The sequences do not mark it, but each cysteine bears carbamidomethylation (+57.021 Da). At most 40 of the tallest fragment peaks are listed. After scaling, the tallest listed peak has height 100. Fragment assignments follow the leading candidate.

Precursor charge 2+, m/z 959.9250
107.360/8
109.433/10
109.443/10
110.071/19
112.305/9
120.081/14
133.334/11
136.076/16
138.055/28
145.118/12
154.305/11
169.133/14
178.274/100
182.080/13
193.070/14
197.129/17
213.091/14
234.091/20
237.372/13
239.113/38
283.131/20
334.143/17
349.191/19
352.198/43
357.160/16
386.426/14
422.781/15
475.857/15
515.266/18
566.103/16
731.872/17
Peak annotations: 110.071 [immonium H] | 120.081 [immonium F] | 136.076 [immonium Y] | 182.080 [y1] | 239.113 [b2] | 283.131 [y2] | 352.198 [b3] | 357.160 [PVC internal] | 515.266 [b4]
Potential peptides:
- THLYVCGSGAFSPVCTY (confidence 80%)

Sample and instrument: The sample was prepared from Homo sapiens. Recorded for this sample: material: conditioned medium; strain: leader subpopulation. Digestion was done with trypsin. Which instrument and fragmentation? Thermo Orbitrap Fusion Lumos Tribrid and HCD.